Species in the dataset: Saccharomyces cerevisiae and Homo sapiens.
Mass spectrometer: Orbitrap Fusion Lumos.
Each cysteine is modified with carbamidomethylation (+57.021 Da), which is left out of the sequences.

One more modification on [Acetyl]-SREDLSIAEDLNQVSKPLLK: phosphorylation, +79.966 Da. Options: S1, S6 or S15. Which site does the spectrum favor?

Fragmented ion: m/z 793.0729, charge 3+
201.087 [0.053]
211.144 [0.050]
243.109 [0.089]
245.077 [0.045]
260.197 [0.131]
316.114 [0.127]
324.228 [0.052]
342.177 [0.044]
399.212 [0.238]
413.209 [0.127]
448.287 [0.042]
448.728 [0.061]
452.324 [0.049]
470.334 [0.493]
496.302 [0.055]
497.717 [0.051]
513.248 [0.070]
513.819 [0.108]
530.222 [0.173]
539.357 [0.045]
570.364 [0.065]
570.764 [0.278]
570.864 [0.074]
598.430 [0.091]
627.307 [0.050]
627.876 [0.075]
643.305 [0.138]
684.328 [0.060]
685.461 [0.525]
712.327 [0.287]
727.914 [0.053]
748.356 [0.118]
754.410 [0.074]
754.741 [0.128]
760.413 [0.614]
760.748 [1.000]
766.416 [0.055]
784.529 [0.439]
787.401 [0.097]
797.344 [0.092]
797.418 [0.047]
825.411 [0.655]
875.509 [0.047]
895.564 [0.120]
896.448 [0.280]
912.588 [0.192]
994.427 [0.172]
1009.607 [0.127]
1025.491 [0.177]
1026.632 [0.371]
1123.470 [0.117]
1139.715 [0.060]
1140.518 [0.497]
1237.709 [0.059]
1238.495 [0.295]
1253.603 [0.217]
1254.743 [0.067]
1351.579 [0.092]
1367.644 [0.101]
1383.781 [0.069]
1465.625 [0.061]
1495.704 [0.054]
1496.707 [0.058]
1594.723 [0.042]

Site: S6. Peptide: [Acetyl]-SREDLS[Phospho]IAEDLNQVSKPLLK. S6 fits b(4)+ at 530.222 and b(5)+ at 643.305; the alternative, S1, fails to. Evidence: y(6)+ at 685.461, y(7)+ at 784.529 and y(9)+ at 1026.632. Fits S6. Does not fit S15.

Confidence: 0.99
Peaks accounted for: 201.087 (int(AE)), 211.144 (int(PL)), 243.109 (int(NQ)), 245.077 (int(ED)), 260.197 (y(2)+), 316.114 (int(AED)), 324.228 (int(PLL)), 342.177 (int(NQV)), 413.209 (b(7)-H3PO4++), 448.287 (y(8)-NH3++), 448.728 (b(8)-H3PO4++), 452.324 (y(4)-H2O+), 470.334 (y(4)+), 497.717 (b(8)++), 513.248 (b(9)-H3PO4++), 513.819 (y(9)++), 530.222 (b(4)+), 570.364 (y(10)++), 570.764 (b(10)-H3PO4++), 570.864 (y(10)++ M+1), 598.430 (y(5)+), 627.307 (b(11)-H3PO4++), 627.876 (y(11)++), 643.305 (b(5)+), 684.328 (b(12)-H3PO4++), 685.461 (y(6)+), 712.327 (b(6)-H3PO4+), 727.914 (y(13)++), 748.356 (b(13)-H3PO4++), 760.413 (precursor-H3PO4+++), 760.748 (precursor-H3PO4+++ M+1), 784.529 (y(7)+), 787.401 (precursor-NH3+++), 797.344 (b(13)++), 825.411 (b(7)-H3PO4+), 875.509 (y(16)-H3PO4++), 895.564 (y(8)-NH3+), 896.448 (b(8)-H3PO4+), 912.588 (y(8)+), 994.427 (b(8)+), 1009.607 (y(9)-NH3+), 1025.491 (b(9)-H3PO4+), 1026.632 (y(9)+), 1123.470 (b(9)+), 1139.715 (y(10)+), 1140.518 (b(10)-H3PO4+), 1237.709 (y(11)-NH3+), 1238.495 (b(10)+), 1253.603 (b(11)-H3PO4+), 1254.743 (y(11)+), 1351.579 (b(11)+), 1367.644 (b(12)-H3PO4+), 1383.781 (y(12)+), 1465.625 (b(12)+), 1495.704 (b(13)-H3PO4+), 1496.707 (b(13)-H3PO4+ M+1)